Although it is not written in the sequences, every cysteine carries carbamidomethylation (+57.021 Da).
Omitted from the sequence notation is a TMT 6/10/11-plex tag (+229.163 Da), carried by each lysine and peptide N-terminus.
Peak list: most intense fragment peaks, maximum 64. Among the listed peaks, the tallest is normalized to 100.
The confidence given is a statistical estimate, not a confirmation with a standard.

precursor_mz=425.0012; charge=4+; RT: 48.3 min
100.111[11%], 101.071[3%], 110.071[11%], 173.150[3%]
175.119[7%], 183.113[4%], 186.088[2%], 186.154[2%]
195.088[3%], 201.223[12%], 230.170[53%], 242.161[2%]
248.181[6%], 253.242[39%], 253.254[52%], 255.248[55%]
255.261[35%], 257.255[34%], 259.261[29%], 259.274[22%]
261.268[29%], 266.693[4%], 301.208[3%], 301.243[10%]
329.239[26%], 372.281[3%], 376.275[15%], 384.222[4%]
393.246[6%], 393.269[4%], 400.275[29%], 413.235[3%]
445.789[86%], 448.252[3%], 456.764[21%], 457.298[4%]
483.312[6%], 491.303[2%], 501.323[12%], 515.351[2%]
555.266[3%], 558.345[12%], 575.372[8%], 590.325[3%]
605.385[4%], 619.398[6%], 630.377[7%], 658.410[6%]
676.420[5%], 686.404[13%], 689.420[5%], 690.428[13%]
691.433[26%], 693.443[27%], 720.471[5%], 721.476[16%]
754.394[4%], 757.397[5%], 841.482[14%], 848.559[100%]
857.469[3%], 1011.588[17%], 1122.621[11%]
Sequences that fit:
#1 VATGQVAGHDRK 99%
Modifications: only the fixed ones
Chemical formula: C67[13C]8H127N21[15N]2O21
Calculated monoisotopic mass: 1695.9786 Da
Error: -1.7 ppm
Protein match: Echinoderm microtubule-associated protein-like 1/2 (MGAL_10B062815, A0A8B6GX62)
Residues: 287-298
Protein's organism: Mytilus galloprovincialis
Annotated peaks: 101.071 [imm(Q)]; 110.071 [imm(H)]; 230.170 [cleaved tag]; 266.693 [y2++]; 301.243 [a1]; 329.239 [b1]; 372.281 [a2]; 376.275 [y1]; 384.222 [y4-NH3++]; 400.275 [b2]; 448.252 [y6-NH3++]; 456.764 [y6++]; 483.312 [b3-H2O]; 501.323 [b3]; 515.351 [y2-NH3]; 558.345 [b4]; 590.325 [y9-NH3++]; 630.377 [y3-NH3]; 658.410 [a5]; 686.404 [b5]; 841.482 [y5]; 1011.588 [y7]; 1122.621 [y8-NH3]

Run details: Sample: Mytilus galloprovincialis. The sample: material: oocytes; multiplexed conditions: seawater control, DMSO 1.5 M, ethylene glycol 1.5 M, each cryoprotectant with flash freezing or monitored slow freezing; fraction: 5. Digestion: trypsin. Instrument | LTQ Orbitrap Elite.